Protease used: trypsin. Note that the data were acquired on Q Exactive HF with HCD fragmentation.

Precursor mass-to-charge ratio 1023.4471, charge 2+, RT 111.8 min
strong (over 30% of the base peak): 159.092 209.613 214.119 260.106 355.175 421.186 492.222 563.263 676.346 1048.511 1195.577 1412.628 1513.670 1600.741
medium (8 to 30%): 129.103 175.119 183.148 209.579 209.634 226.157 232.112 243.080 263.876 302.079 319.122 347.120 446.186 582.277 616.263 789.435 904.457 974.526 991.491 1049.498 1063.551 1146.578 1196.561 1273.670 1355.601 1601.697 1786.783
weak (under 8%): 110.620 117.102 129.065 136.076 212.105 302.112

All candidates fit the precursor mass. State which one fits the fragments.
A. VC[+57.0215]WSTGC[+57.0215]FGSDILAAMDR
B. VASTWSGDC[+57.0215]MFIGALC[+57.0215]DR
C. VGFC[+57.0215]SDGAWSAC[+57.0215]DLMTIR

Answer: A
Matched ions (b and y): 16 for A, 3 for B and 1 for C.

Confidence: very strong, 99%
Fragment matches:
imm(W)	159.09
y1	175.12
a2	232.11
b2	260.11
int C[+57.0215]W-CO	319.12
int C[+57.0215]W	347.12
y3	421.19
b3	446.19
y4	492.22
y5	563.26
b5-H2O	616.26
y6	676.35
y7	789.44
y8	904.46
y9	991.49
y10	1048.51
y11	1195.58
y12	1355.60
y13	1412.63
y14	1513.67
y16	1786.78